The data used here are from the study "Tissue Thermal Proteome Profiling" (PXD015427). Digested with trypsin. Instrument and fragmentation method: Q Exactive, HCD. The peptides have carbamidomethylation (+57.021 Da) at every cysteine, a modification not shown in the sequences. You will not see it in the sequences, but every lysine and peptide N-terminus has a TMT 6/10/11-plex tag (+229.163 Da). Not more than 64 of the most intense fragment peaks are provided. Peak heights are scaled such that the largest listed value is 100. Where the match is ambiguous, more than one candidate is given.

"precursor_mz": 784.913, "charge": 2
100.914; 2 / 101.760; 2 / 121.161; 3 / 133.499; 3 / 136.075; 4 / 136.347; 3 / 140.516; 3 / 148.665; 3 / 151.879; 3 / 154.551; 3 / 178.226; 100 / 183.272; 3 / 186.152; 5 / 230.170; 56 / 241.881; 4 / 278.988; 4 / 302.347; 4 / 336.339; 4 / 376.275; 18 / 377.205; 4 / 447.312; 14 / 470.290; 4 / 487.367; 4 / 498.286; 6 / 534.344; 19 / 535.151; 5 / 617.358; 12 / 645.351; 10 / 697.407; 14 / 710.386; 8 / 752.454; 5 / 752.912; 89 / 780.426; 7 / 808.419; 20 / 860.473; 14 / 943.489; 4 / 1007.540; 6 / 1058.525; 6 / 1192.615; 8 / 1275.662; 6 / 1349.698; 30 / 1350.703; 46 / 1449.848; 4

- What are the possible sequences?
  M(+15.99)GQFYYSAK
ID confidence: 99%

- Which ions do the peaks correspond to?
  136.075 (imm Y) | 230.170 (intact tag) | 376.275 (y1+) | 377.205 (b1+) | 447.312 (y2+) | 498.286 (b3-CH4SO+) | 534.344 (y3+) | 645.351 (b4-CH4SO+) | 697.407 (y4+) | 752.912 (prec-CH4SO++) | 808.419 (b5-CH4SO+) | 860.473 (y5+) | 1007.540 (y6+) | 1192.615 (y8+)

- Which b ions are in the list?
  b1.

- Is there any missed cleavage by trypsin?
  There are none.

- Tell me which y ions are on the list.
  y1, y2, y3, y4, y5, y6 and y8.

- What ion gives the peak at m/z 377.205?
  You are looking at b1+ at m/z 377.205, which corresponds to the first residue (M), charge 1+.